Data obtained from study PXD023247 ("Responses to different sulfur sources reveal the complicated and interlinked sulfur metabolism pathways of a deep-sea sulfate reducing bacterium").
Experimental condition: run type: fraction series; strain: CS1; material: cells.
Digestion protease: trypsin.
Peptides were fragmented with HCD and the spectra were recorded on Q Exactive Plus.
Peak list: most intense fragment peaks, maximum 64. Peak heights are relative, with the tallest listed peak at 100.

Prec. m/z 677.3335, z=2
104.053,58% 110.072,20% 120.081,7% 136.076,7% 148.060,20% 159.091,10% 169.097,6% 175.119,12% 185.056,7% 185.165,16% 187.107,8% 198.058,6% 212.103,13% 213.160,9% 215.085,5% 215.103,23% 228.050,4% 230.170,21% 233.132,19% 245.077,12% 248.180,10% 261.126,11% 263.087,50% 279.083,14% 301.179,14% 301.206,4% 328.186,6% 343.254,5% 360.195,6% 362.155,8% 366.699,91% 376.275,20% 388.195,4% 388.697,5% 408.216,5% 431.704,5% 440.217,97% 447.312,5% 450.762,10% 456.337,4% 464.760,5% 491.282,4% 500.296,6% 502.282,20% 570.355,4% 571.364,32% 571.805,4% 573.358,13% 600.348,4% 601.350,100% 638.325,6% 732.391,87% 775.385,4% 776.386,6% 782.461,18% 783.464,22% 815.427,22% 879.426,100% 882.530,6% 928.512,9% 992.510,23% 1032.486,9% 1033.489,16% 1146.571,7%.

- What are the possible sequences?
  (+229.16)-ASNVMM(+15.99)IVDE
Reliability: 0.99

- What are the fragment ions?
  imm(M) 104.053; y1 148.060; int(IV-CO) 185.165; int(VD-CO) 187.107; int(IV) 213.160; int(VD) 215.103; tag ion 230.170; int(M(+15.99)I-CO) 233.132; y2-H2O 245.077; int(M(+15.99)I) 261.126; y2 263.087; int(MM(+15.99)) 279.083; b1 301.206; int(IVD) 328.186; int(M(+15.99)IV) 360.195; y3 362.155; b3 502.282; a4 573.358; b4 601.350; b5 732.391; b6-CH4SO 815.427; b6 879.426; b7-CH4SO 928.512; b7 992.510
Probable co-eluting peptide: (+229.16)-ILDPNVLGAEHYQTAR [z=3] - y1 175.119; b2 456.337; b3 571.364; y5 638.325; y6 775.385; b5 782.461; y9 1032.486